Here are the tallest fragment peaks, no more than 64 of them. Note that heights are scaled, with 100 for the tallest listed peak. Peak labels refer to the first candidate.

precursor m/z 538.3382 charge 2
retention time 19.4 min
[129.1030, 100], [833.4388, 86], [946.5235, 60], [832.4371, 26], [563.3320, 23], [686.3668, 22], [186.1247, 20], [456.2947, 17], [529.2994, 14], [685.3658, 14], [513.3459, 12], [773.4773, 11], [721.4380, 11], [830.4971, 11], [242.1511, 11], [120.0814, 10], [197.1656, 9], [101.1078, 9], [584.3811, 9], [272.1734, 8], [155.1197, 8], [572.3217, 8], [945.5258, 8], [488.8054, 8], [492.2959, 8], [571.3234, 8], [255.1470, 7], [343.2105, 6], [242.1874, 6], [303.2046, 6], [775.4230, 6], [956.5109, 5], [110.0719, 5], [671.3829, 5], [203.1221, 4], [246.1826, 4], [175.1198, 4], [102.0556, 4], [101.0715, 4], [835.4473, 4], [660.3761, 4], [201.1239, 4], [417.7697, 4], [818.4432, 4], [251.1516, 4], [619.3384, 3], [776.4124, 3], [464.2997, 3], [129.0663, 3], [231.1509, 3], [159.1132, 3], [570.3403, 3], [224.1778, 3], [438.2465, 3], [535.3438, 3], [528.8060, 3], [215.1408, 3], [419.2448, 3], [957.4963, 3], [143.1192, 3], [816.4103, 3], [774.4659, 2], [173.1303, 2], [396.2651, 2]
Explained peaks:
* 246.1826 = y2 +KV
* 303.2046 = y3 +G
* 513.3459 = y5 +PI
* 584.3811 = y6 +A
* 721.4380 = y7 +H
* 417.7697 = y8^2 +I
* 129.0663 = b2 +AG
* 242.1511 = b3 +I
* 492.2959 = b5 +IH
* 563.3320 = b6 +A
* 660.3761 = b7 +P
* 773.4773 = b8 +I
* 830.4971 = b9 +G
* 101.0715 = a2
* 464.2997 = a5
* 101.1078 = imm(K)
* 110.0719 = imm(H)
ID: AGIIHAPIGKV [0.99]
Mass error: +6.4 ppm | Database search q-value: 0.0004 | Precursor neutral mass: 1074.662 Da | Cleavage: one end was not made by the enzyme | Order taken from the database: A1-G2, K10-V11

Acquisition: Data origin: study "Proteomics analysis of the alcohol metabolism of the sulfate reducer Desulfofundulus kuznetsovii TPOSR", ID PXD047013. Sample species: Desulfofundulus sp. TPOSR. Experimental condition: strain: TPOSR (DSM 110707); genome: GCF_011393055.1; material: cells; time: mid-exponential phase. Cleaved with trypsin. MS2 spectra: HCD, acquired on Orbitrap Exploris 480.